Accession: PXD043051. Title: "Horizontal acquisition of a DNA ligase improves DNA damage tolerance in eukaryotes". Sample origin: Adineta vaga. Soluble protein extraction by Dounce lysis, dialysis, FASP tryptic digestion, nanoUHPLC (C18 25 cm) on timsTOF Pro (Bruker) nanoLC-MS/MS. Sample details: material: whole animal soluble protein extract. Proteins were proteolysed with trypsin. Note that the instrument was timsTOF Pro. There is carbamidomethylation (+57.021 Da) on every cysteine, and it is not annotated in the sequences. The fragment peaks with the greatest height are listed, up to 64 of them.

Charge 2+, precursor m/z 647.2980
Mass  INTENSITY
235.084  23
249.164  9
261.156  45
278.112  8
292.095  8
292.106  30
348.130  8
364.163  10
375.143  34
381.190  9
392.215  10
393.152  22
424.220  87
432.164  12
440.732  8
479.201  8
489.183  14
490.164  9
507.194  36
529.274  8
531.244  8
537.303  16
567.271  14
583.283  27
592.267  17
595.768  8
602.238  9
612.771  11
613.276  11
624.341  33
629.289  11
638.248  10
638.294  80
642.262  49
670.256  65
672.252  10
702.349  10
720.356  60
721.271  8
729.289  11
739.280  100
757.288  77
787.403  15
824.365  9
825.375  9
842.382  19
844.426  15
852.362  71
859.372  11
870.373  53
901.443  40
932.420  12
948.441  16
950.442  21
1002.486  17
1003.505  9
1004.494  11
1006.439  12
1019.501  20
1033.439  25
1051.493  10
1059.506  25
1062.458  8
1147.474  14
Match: HN(-nh3)GTGGYSIYGGK - likely
Annotation: {"y3": 261.156, "y4": 424.220, "y5": 537.303, "y6": 624.341, "y7": 787.403, "y8": 844.426, "y9": 901.443, "y10": 1002.486, "y11": 1059.506, "b2": 235.084, "b3": 292.106, "b4": 393.152, "b6": 507.194, "b7": 670.256, "b8": 757.288, "b9": 870.373, "b10": 1033.439, "b12": 1147.474, "b4-18": 375.143, "b5-18": 432.164, "b6-18": 489.183, "b6-17": 490.164, "b8-18": 739.280, "b9-18": 852.362, "a6": 479.201, "a7": 642.262, "a9": 842.382, "p-18^2+": 638.294, "internal GGY": 278.112}